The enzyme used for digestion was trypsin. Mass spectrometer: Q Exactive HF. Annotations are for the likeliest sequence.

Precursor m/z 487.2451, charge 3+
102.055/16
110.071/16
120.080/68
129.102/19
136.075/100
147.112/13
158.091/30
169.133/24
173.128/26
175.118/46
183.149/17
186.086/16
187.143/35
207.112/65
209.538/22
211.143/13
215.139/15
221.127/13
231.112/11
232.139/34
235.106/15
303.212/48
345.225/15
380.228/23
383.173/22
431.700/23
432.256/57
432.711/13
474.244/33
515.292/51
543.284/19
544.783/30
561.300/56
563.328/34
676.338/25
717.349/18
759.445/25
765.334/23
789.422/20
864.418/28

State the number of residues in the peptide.
Number of residues: 12.

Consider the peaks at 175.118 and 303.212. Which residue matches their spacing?
The spacing comes out at 128.094. That corresponds to lysine (K), residue mass 128.095.

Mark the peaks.
imm. Y = 136.075 | imm. F = 120.080 | a2 = 207.112 | y4 = 515.292 | y2 = 303.212 | y1 = 175.118 | int. TI-CO = 187.143 | y1-NH3 = 158.091 | y7 = 864.418 | y6 = 717.349 | int. TI = 215.139 | b2 = 235.106 | y7++ = 432.711

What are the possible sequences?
{"AYFTIFSDPDKR": 0.99}
Further peaks fit a co-eluting peptide: FSHQHQPLLVSLESLGR, charge 4, m/z 487.77; its peaks: y2 = 232.139 | y3 = 345.225 | y4 = 432.256 | y5 = 561.300 | b6 = 765.334